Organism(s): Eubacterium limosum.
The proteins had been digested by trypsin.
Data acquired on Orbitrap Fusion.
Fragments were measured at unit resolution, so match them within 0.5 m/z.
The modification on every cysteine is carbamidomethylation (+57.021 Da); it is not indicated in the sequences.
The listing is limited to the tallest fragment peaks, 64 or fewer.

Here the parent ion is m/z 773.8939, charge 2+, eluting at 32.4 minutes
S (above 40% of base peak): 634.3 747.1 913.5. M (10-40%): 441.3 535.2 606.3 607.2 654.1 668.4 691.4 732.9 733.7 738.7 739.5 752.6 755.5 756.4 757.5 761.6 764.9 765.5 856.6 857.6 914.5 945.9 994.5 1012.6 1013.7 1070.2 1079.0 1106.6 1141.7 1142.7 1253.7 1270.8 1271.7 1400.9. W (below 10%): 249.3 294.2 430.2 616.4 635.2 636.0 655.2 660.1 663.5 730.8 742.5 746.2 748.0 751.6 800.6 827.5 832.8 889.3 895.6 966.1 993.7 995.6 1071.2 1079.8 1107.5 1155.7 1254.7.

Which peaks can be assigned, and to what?
y2 +FK: 294.2
y3 +F: 441.3
y5 +NI: 668.4
y6 +S: 755.5
y7 +T: 856.6
y8 +G: 913.5
y9 +V: 1012.6
y10 +E: 1141.7
y11 +E: 1270.8
b4: 535.2
b5 +V: 634.3
b6 +G: 691.4
b10: 1106.6
b11 +F: 1253.7
b12 +F: 1400.9
y8-H2O: 895.6
b5-H2O: 616.4
a2: 249.3
precursor-H2O^2: 764.9
b5+i: 635.2
y8+i: 914.5
y9+i: 1013.7
b10+i: 1107.5
b11+i: 1254.7
y11+i: 1271.7

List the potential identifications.
- YIEEVGTSNIFFK, 0.99